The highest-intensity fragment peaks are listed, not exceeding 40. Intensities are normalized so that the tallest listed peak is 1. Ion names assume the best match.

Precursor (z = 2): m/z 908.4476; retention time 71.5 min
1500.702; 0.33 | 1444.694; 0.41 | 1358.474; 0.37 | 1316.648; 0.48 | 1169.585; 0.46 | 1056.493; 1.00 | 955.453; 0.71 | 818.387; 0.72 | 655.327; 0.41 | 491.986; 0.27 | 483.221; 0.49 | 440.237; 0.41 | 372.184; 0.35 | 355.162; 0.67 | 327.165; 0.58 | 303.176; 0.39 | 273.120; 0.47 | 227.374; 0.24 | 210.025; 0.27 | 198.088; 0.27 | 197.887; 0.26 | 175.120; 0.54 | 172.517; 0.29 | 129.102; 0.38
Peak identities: 175.120 -> y1 +R, 303.176 -> y2 +Q, 440.237 -> y3 +H, 655.327 -> y5 +NT, 818.387 -> y6 +Y, 955.453 -> y7 +H, 1056.493 -> y8 +T, 1169.585 -> y9 +L, 1316.648 -> y10 +F, 1444.694 -> y11 +Q, 273.120 -> b3 +QSG, 372.184 -> b4 +V, 198.088 -> b2-H2O, 355.162 -> b4-NH3, 483.221 -> b5-NH3
Proposed peptide: QSGVQFLTHYNTHQR [confident, 99%]
Formula: C79H118N26O24
Monoisotopic mass: 1814.8812 Da
Precursor mass error: -0.3 ppm
Share of listed intensity explained: 72%
Bond coverage: 11 of 14
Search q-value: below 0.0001
Organism: Leishmania tarentolae
Order not fixed by the main ion series: Q1-G3, N11-T12

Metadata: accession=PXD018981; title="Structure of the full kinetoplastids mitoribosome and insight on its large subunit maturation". The study covers Leishmania tarentolae and Trypanosoma cruzi cruzi. The peptides result from digestion with trypsin. For these measurements the instrument was Q Exactive.